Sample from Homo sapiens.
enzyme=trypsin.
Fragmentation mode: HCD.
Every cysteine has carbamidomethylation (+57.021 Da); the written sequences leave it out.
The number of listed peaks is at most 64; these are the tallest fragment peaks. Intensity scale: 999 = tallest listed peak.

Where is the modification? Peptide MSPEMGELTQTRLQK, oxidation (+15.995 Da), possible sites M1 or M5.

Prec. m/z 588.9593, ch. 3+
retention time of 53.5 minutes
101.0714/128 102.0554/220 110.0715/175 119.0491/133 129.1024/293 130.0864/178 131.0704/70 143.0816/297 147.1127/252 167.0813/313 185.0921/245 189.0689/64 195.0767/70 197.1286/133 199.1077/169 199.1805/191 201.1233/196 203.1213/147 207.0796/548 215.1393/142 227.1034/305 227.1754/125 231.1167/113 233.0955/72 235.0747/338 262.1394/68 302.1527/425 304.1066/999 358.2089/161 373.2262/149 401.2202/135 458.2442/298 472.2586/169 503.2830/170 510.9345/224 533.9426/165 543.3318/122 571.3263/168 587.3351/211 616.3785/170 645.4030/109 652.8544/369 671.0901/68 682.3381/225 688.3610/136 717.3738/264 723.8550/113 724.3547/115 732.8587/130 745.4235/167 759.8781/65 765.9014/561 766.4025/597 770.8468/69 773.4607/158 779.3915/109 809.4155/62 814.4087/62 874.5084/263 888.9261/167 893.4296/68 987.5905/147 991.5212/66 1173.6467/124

The site that agrees with b2 at 235.0747, y11++ at 652.8544 and y13++ at 765.9014 is M1 and not M5. site: M1 | peptide: M(ox)SPEMGELTQTRLQK.

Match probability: 0.99
Ions assigned:
y1: 147.11
y5: 645.40
y6: 773.46
y7: 874.51
y8: 987.59
y10: 1173.65
y10++: 587.34
y11++: 652.85
y12++: 717.37
y13++: 765.90
y13+++: 510.93
y14++: 809.42
b2: 235.07
y1-H2O: 129.10
y1-NH3: 130.09
a2: 207.08
immonium Q: 101.07
immonium E: 102.06
y13++ isotope: 766.40